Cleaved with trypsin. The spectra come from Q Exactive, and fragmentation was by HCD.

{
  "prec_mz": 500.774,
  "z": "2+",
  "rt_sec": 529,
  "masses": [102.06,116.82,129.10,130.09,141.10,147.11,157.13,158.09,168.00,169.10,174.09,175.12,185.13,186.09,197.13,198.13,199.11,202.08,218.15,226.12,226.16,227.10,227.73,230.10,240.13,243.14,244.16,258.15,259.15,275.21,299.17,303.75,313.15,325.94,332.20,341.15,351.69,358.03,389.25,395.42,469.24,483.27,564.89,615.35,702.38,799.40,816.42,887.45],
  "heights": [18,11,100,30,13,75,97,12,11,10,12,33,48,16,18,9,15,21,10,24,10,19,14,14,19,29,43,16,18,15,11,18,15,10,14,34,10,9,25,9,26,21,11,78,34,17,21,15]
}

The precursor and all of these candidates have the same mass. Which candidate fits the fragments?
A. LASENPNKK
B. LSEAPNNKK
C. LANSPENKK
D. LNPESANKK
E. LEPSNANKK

(C)

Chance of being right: 99%
Ions assigned: y1 +K = 147.11, y2 +K = 275.21, y3 +N = 389.25, y5 +PE = 615.35, y6 +S = 702.38, y6(2+) = 351.69, y7 +N = 816.42, y8 +A = 887.45, b2 +LA = 185.13, b3 +N = 299.17, y1-H2O = 129.10, y1-NH3 = 130.09, y7-NH3 = 799.40, a2 = 157.13, AN-CO internal = 158.09, NS-CO internal = 174.09, AN internal = 186.09, PE-CO internal = 199.11, NS internal = 202.08, PE internal = 227.10, NK internal = 243.14, PEN internal = 341.15, PENK internal = 469.24, E immonium = 102.06